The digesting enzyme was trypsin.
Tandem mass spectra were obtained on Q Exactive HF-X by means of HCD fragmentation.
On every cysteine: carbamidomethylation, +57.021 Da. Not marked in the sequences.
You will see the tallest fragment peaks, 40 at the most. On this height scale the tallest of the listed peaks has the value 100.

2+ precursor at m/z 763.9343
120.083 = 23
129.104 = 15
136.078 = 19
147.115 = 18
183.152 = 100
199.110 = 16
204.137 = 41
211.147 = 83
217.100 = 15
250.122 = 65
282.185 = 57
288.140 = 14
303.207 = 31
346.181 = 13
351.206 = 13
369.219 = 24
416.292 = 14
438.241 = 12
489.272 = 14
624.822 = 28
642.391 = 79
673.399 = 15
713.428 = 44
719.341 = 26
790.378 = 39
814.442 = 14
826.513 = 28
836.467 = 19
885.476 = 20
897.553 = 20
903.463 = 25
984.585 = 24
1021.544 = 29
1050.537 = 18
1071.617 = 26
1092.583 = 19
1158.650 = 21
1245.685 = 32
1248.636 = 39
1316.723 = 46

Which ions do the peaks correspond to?
147.12 [y1], 204.14 [y2], 303.21 [y3], 416.29 [y4], 642.39 [y6], 713.43 [y7], 826.51 [y8], 897.55 [y9], 984.59 [y10], 1071.62 [y11], 1158.65 [y12], 1245.69 [y13], 1316.72 [y14], 211.15 [b2], 282.19 [b3], 369.22 [b4], 814.44 [b9], 885.48 [b10], 129.10 [y1-H2O], 351.21 [b4-H2O], 438.24 [b5-H2O], 183.15 [a2]

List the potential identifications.
PLASSSSALAPEIVGK
Match probability: 0.99

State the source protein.
ATP synthase subunit beta (atpD, A0AAW9JY46, Carnobacterium maltaromaticum), residues 350 to 365.